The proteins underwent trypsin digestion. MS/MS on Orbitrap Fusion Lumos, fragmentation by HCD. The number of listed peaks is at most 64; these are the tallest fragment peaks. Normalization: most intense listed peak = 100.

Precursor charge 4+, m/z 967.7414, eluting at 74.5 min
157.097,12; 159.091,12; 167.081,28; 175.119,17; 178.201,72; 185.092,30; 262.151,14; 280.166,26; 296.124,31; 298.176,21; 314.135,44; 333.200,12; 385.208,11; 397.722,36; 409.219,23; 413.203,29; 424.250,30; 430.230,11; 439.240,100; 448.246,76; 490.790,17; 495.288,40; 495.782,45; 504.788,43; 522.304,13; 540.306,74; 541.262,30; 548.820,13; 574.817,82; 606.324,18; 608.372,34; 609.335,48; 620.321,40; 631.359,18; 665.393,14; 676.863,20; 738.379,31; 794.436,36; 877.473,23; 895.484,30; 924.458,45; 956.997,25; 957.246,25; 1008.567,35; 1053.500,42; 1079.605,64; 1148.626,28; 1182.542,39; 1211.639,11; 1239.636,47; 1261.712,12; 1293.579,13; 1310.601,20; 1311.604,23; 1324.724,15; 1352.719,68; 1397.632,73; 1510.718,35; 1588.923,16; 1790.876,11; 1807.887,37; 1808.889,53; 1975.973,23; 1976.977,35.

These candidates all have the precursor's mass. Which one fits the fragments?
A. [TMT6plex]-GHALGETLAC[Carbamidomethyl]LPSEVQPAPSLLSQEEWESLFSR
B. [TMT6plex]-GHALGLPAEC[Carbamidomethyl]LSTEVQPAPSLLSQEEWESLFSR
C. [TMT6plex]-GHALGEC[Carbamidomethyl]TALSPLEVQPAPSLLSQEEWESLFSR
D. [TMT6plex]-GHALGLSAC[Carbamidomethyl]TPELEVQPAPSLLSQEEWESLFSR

A: [TMT6plex]-GHALGETLAC[Carbamidomethyl]LPSEVQPAPSLLSQEEWESLFSR. b and y ions that find a matching peak: 31 for A, 19 for B, 23 for C and 19 for D.

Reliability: 99%
Peak assignments: 157.097 -> PS-CO internal, 159.091 -> W immonium, 167.081 -> PS-H2O internal, 175.119 -> y1+, 185.092 -> PS internal, 262.151 -> y2+, 280.166 -> LPS-H2O internal, 296.124 -> PSE-H2O internal, 298.176 -> LPS internal, 314.135 -> PSE internal, 333.200 -> b5++, 397.722 -> b6++, 409.219 -> y3+, 413.203 -> PSEV internal, 424.250 -> b2+, 439.240 -> b7-H2O++, 448.246 -> b7++, 495.288 -> b3+, 495.782 -> b8-H2O++, 504.788 -> b8++, 522.304 -> y4+, 540.306 -> b9++, 541.262 -> PSEVQ internal, 608.372 -> b4+, 609.335 -> y5+, 620.321 -> b10++, 665.393 -> b5+, 676.863 -> b11++, 738.379 -> y6+, 794.436 -> b6+, 877.473 -> b7-H2O+, 895.484 -> b7+, 924.458 -> y7+, 1008.567 -> b8+, 1053.500 -> y8+, 1079.605 -> b9+, 1182.542 -> y9+, 1211.639 -> a10+, 1239.636 -> b10+, 1293.579 -> y10-NH3+, 1310.601 -> y10+, 1311.604 -> y10+ isotope, 1324.724 -> a11+, 1352.719 -> b11+, 1397.632 -> y11+, 1510.718 -> y12+, 1807.887 -> y15+, 1808.889 -> y15+ isotope, 1975.973 -> y17+, 1976.977 -> y17+ isotope